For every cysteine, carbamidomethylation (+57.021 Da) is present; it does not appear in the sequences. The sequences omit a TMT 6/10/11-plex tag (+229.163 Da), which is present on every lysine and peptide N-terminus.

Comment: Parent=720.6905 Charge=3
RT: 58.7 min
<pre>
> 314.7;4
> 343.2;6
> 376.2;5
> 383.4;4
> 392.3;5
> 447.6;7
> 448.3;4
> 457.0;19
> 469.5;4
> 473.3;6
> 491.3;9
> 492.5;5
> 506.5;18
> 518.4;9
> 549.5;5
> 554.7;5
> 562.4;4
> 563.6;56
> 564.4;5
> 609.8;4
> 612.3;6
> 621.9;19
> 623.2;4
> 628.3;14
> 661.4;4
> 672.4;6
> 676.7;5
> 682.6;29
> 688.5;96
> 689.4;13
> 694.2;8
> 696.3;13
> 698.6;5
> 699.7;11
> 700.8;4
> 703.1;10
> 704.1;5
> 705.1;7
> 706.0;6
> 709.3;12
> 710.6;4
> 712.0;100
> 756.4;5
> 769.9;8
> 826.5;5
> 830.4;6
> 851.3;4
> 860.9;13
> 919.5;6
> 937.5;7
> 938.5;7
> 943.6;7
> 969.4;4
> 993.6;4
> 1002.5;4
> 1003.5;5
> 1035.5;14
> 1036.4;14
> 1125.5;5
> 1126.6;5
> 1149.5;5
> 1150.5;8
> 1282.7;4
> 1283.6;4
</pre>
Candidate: LSEHSEVNPSVELS(+79.97)PAR
Assignment confidence: 0.90
Mods: phosphorylation on S14
Formula: C86[13C]4H148N24[15N]O34P
Monoisotopic mass: 2159.0463 Da
Error: +1.6 ppm
Protein's organism: Homo sapiens
Ion assignments: y5 at 623.2; y7 at 851.3; y9 at 1035.5; y9^2+ at 518.4; y10 at 1149.5; b4 at 696.3; b6^2+ at 457.0; b7^2+ at 506.5; b8 at 1125.5; b8^2+ at 563.6; y9-H3PO4 at 937.5; b14-H3PO4^2+ or y16-H3PO4^2+ at 860.9; precursor-H3PO4^3+ at 688.5

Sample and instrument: Taxon: Homo sapiens. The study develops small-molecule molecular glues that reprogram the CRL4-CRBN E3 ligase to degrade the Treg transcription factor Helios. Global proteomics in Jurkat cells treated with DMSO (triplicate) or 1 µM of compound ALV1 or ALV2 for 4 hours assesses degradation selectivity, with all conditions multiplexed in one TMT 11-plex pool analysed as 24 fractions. Sample conditions: run type: fraction series; strain: Jurkat; material: cells; health: T-cell acute lymphoblastic leukemia cell line; time: 4 hours; tmt channels: vehicle (DMSO) x3, ALV1 1 µM, ALV2 1 µM; fraction: 6. The enzyme used for digestion was trypsin. The spectra come from Orbitrap Fusion Lumos, and fragmentation was by CID. Low-resolution MS/MS; allow 0.5 m/z on fragment masses.